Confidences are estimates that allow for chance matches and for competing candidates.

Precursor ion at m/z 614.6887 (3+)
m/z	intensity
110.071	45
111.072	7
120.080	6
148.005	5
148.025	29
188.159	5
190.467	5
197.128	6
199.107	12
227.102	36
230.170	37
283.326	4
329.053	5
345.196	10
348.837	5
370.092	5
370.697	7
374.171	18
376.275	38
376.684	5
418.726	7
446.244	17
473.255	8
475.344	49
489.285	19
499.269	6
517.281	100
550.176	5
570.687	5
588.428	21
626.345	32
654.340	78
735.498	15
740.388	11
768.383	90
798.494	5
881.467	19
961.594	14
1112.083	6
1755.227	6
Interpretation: [+229.1629]-DTAHNLPEFIVK[+229.1629] (0.99)
Elemental formula: C79[13C]8H138N18[15N]2O23
Calculated monoisotopic mass: 1841.0453 Da
Share of listed intensity explained: 84%
Precursor neutral mass: 1841.044 Da
Identified fragments: 376.275 is y1, 475.344 is y2, 588.428 is y3, 735.498 is y4, 961.594 is y6, 345.196 is b1, 446.244 is b2, 517.281 is b3, 654.340 is b4, 768.383 is b5, 881.467 is b6, 499.269 is b3-H2O, 489.285 is a3, 626.345 is a4, 740.388 is a5, 199.107 is PE-CO internal, 227.102 is PE internal, 374.171 is PEF internal, 110.071 is Imm-H, 120.080 is Imm-F, 230.170 is intact tag

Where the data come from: Species: Mus musculus. The sample: strain: C57BL/6J; genotype: wild type. Digested with trypsin. Which instrument? Orbitrap Fusion Lumos.